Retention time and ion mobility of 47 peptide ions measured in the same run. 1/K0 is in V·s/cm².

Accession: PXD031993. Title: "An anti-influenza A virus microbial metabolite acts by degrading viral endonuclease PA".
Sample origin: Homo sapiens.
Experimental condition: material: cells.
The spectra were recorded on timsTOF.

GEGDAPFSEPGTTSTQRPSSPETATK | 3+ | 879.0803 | 26.1 min | 0.994
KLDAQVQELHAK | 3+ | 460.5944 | 14.9 min | 0.797
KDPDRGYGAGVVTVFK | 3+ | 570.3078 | 36.4 min | 0.818
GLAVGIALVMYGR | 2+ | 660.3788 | 79.6 min | 0.983
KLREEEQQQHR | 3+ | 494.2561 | 5.2 min | 0.775
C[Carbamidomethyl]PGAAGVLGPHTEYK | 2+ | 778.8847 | 24.5 min | 1.101
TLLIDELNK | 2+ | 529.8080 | 52.5 min | 0.887
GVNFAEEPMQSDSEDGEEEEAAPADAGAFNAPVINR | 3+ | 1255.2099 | 64.0 min | 1.128
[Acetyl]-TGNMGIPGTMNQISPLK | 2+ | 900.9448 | 61.0 min | 1.119
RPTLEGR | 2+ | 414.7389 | 7.6 min | 0.786
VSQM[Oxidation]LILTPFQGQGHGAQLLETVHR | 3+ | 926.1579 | 62.5 min | 1.131
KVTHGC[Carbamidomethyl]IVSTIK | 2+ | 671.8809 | 12.0 min | 0.987
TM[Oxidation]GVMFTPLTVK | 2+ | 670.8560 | 59.3 min | 0.980
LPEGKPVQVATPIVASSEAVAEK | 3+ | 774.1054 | 48.6 min | 1.079
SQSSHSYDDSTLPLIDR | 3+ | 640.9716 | 41.7 min | 0.877
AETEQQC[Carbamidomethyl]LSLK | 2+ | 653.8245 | 22.0 min | 0.965
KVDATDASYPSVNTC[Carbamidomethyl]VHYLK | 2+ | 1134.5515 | 36.1 min | 1.265
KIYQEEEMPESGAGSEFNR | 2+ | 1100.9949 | 30.7 min | 1.217
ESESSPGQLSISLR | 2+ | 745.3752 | 43.9 min | 1.011
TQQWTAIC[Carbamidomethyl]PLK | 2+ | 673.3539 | 49.3 min | 0.982
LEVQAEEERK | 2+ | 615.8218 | 10.0 min | 0.930
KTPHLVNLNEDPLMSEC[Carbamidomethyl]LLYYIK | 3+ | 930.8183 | 78.1 min | 1.037
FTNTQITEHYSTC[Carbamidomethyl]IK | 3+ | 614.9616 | 31.1 min | 0.887
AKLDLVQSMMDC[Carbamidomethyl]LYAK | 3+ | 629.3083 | 77.8 min | 0.850
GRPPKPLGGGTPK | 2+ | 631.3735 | 7.5 min | 0.960
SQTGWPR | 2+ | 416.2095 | 15.9 min | 0.762
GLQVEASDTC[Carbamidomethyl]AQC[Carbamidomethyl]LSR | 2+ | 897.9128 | 32.2 min | 1.093
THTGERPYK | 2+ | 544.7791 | 6.3 min | 0.858
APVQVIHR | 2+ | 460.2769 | 12.3 min | 0.822
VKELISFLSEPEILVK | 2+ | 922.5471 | 79.1 min | 1.202
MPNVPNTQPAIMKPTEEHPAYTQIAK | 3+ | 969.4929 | 43.5 min | 1.049
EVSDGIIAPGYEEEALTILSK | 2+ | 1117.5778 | 82.9 min | 1.266
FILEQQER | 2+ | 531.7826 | 30.3 min | 0.879
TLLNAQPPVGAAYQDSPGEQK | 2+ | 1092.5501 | 46.2 min | 1.249
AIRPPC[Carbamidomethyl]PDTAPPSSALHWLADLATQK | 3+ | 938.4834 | 78.5 min | 1.078
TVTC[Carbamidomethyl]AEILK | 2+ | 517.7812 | 29.1 min | 0.854
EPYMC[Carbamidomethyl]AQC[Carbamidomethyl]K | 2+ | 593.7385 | 14.2 min | 0.897
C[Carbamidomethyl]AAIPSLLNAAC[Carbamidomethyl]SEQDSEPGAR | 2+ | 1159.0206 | 58.8 min | 1.238
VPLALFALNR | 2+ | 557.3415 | 72.9 min | 0.902
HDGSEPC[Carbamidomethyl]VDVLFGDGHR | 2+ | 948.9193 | 43.6 min | 1.144
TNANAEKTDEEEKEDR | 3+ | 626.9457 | 6.9 min | 0.880
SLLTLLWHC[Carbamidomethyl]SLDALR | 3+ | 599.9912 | 87.9 min | 0.865
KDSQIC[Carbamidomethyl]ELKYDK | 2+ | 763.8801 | 14.9 min | 1.022
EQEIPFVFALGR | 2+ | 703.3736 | 81.5 min | 0.974
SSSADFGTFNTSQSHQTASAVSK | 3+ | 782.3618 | 27.7 min | 0.935
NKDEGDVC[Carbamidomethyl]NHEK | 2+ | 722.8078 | 6.4 min | 0.962
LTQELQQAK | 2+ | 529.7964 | 12.3 min | 0.872